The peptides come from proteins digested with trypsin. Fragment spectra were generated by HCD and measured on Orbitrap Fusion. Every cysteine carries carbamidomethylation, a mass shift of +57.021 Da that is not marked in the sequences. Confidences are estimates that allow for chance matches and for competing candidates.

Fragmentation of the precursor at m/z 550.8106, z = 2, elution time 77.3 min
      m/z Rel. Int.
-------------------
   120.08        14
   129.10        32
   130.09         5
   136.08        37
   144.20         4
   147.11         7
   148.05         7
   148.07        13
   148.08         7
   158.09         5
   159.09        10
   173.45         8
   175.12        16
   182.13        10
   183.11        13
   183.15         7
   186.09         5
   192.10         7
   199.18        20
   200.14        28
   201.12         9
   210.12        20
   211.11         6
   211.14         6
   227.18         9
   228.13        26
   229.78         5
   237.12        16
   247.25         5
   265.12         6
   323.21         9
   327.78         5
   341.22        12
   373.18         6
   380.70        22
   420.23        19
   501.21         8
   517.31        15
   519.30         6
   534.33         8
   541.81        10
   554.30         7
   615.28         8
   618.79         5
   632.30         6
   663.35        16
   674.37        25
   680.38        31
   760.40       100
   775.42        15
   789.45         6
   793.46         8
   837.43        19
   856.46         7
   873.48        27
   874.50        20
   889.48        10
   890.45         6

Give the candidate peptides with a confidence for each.
QVIPGSVCLK, 99%

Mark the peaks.
| m/z | ion |
|---|---|
| 147.11 | y(1)+ +K |
| 420.23 | y(3)+ +CL |
| 519.30 | y(4)+ +V |
| 663.35 | y(6)+ +GS |
| 760.40 | y(7)+ +P |
| 380.70 | y(7)++ |
| 873.48 | y(8)+ +I |
| 228.13 | b(2)+ +QV |
| 341.22 | b(3)+ +I |
| 129.10 | y(1)-H2O+ |
| 130.09 | y(1)-NH3+ |
| 856.46 | y(8)-NH3+ |
| 210.12 | b(2)-H2O+ |
| 211.11 | b(2)-NH3+ |
| 323.21 | b(3)-H2O+ |
| 200.14 | a(2)+ |
| 541.81 | parent-H2O++ |
| 501.21 | int(PGSVC) |